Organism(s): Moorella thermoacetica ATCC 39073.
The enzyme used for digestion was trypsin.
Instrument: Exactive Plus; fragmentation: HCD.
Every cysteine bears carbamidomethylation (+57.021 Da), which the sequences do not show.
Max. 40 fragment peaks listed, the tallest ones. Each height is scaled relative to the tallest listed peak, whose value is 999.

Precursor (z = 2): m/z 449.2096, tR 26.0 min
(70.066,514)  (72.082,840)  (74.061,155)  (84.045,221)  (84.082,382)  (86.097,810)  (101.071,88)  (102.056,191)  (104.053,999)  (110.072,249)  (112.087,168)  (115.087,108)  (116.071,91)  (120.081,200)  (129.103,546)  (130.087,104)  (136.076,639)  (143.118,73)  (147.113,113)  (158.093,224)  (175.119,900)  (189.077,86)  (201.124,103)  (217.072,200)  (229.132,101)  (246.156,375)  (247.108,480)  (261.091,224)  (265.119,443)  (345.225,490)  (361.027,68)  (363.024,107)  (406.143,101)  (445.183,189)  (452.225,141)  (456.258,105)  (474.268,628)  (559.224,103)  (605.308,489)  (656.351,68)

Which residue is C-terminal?
The residue is arginine (R).

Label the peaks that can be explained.
mz,ion
175.119,y1
246.156,y2
345.225,y3
474.268,y4
605.308,y5
158.093,y1-NH3
229.132,y2-NH3
456.258,y4-H2O
406.143,b3-H2O
102.056,a1
265.119,a2
261.091,internal-ME
72.082,immonium V
84.045,immonium E-H2O
104.053,immonium M
112.087,immonium R-NH3
136.076,immonium Y

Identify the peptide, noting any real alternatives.
EYMEVAR
Probability correct: 0.99